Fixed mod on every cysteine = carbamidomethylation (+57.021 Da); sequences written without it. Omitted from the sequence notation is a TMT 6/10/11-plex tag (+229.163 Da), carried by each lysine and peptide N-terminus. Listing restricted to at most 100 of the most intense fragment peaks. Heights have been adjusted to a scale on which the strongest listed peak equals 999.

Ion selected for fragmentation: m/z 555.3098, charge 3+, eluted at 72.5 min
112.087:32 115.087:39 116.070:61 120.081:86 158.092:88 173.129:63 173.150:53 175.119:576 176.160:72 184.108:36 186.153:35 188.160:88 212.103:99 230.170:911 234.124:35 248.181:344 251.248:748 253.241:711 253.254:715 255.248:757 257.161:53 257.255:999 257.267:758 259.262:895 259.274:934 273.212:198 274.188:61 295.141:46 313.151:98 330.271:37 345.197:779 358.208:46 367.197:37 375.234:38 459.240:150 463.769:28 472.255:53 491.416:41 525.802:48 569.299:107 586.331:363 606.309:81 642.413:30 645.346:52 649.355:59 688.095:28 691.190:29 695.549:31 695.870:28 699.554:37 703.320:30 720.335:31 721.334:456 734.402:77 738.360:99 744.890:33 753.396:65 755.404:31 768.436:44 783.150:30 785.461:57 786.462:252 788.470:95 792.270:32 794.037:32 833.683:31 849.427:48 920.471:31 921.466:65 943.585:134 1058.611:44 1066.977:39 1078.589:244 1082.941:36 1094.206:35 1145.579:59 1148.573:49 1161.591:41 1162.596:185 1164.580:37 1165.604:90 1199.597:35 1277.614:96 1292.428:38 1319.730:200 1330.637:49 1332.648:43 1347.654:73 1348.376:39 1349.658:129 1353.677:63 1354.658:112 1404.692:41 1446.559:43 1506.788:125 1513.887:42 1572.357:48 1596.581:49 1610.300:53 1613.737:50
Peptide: N[Deamidated]NFDKPNTVR 0.99
Formula: C67[13C]8H120N18[15N]2O22 | Calculated mass: 1662.9095 Da | Mass error: -1.2 ppm | Intensity explained: 31% | Backbone bonds with an ion: 8 of 9 | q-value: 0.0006 | Measured neutral mass: 1662.908 Da | Order not shown by the fragments: P6-N7
Peak assignments: 112.087 = R-17 immonium, 120.081 = F immonium, 158.092 = y1-17, 175.119 = y1, 230.170 = intact tag, 257.161 = y2-17, 274.188 = y2, 295.141 = int PNT-18, 313.151 = int PNT, 345.197 = b1, 358.208 = y3-17, 375.234 = y3, 459.240 = b2, 472.255 = y4-17, 569.299 = y5-17, 586.331 = y5, 606.309 = b3, 645.346 = b7^2+, 695.870 = b8^2+, 703.320 = b4-18, 721.334 = b4, 734.402 = int NFDK, 943.585 = y6, 1058.611 = y7, 1078.589 = b5, 1319.730 = y9

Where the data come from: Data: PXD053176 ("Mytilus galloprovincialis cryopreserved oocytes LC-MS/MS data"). Sample origin: Mytilus galloprovincialis. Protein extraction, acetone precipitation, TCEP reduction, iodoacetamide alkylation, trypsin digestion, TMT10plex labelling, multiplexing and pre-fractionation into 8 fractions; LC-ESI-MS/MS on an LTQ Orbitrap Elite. Recorded for this sample: material: oocytes; multiplexed conditions: seawater control, DMSO 1.5 M, ethylene glycol 1.5 M, each cryoprotectant with flash freezing or monitored slow freezing; fraction: 4. Enzyme used for proteolysis: trypsin. Instrument for these spectra: LTQ Orbitrap Elite.